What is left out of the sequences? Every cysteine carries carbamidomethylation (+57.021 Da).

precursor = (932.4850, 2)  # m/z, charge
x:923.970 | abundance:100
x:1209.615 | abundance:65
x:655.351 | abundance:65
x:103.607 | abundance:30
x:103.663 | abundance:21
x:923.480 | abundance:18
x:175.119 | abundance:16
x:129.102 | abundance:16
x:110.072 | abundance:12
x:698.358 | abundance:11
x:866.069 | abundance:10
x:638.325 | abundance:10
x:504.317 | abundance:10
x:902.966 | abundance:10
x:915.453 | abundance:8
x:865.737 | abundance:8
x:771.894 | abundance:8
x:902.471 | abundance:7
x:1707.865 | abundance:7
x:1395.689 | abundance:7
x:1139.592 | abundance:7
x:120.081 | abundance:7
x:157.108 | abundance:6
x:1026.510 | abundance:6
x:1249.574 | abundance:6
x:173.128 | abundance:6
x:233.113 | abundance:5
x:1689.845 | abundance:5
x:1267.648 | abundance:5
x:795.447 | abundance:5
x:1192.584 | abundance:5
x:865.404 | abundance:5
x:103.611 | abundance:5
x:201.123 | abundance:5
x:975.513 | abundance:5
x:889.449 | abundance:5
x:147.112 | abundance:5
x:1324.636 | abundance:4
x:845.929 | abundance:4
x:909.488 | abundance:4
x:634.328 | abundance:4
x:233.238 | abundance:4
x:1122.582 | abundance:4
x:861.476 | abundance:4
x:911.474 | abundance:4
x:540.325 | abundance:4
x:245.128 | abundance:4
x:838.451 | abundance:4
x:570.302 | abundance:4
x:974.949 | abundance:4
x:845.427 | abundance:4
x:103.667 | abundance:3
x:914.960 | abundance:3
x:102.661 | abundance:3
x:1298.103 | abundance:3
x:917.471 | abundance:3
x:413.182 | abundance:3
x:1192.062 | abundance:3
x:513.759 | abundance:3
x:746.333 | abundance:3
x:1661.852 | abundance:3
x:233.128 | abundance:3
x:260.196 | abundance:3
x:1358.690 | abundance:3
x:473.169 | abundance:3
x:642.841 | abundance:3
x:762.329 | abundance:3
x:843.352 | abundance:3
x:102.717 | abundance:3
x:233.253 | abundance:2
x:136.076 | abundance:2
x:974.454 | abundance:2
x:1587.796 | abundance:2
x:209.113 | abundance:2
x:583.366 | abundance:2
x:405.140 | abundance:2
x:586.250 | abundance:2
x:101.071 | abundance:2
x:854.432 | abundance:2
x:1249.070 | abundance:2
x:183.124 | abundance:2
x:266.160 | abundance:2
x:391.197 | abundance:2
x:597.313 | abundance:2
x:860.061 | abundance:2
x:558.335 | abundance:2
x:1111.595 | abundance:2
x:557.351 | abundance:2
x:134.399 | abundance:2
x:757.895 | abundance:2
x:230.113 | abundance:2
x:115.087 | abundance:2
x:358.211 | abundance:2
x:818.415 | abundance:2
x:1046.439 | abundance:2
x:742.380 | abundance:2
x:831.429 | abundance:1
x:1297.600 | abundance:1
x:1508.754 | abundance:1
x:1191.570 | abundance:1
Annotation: y1 175.12; y4 597.31; y6 838.45; y7 975.51; y8 1122.58; y9 1209.62; y10 1324.64; y12 1508.75; y14 1707.87; y14(2+) 854.43; b5 540.33; b6 655.35; b7 742.38; b8 889.45; b9 1026.51; b9(2+) 513.76; b10 1139.59; b10(2+) 570.30; b11 1267.65; b11(2+) 634.33; b12(2+) 698.36; b13(2+) 771.89; b14 1689.85; b14(2+) 845.43; y1-H2O 157.11; y9-NH3 1192.58; y14-NH3(2+) 845.93; b6-NH3 638.33; a10 1111.60; a14 1661.85; precursor-H2O(2+) 923.48; precursor-NH3(2+) 923.97; Imm-Q 101.07; Imm-H 110.07; Imm-F 120.08
Proposed peptide: RAQLADSFHLQQFFR (confident)
Monoisotopic mass: 1862.9540 Da
Bond coverage: 12 of 14
Precursor neutral mass: 1862.955 Da

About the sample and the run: The sample analysed here came from Homo sapiens. Experimental condition: material: right atrium biopsy; clinical group: mitral valve regurgitation; fraction: 6. Protease for the digest: trypsin. The instrument in this experiment was Q Exactive; ions were fragmented by HCD.